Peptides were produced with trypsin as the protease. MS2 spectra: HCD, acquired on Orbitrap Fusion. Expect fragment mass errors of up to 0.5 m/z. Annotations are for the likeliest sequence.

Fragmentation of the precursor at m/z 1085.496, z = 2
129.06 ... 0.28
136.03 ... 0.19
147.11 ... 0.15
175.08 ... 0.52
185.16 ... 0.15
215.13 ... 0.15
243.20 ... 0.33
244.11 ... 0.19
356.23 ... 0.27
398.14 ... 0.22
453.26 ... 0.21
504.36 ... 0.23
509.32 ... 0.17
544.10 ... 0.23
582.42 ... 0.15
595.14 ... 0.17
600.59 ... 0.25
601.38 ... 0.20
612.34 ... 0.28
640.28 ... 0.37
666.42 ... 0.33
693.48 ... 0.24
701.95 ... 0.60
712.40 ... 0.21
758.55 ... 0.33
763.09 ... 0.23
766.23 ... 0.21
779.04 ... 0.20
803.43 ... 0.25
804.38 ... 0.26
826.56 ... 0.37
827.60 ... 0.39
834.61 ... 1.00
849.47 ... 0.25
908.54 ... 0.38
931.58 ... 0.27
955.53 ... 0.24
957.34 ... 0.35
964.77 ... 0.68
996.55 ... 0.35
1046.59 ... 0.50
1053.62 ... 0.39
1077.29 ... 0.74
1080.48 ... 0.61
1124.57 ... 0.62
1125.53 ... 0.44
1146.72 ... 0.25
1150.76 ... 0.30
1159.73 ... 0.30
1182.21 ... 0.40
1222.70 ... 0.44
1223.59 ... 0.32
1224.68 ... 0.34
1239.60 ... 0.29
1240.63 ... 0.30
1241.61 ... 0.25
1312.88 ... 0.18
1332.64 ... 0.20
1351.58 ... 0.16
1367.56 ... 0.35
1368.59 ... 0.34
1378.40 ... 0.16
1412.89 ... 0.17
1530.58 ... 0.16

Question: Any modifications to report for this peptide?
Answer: No, none to report.

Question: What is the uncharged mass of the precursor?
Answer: Neutral mass: 2168.977 Da; formula: (m/z − 1.00728) × 2.

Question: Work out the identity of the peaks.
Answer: [(175.08, "y1"), (453.26, "y3"), (712.40, "y5"), (849.47, "y6"), (996.55, "y7"), (1124.57, "y9"), (1239.60, "y10"), (1367.56, "y11"), (1530.58, "y12"), (766.23, "y12^2+"), (834.61, "y13^2+"), (964.77, "y15^2+"), (243.20, "b2"), (356.23, "b3"), (640.28, "b5"), (803.43, "b6"), (931.58, "b7"), (1046.59, "b8"), (955.53, "y15-H2O^2+"), (215.13, "a2"), (612.34, "a5"), (136.03, "imm(Y)"), (1125.53, "y9 M+1"), (1368.59, "y11 M+1")]

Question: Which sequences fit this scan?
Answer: IELFHYQDGAFHMQYDR
How sure: very strong

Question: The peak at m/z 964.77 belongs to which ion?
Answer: The ion y15^2+ accounts for m/z 964.77: the last 15 residues (LFHYQDGAFHMQYDR), charge 2+.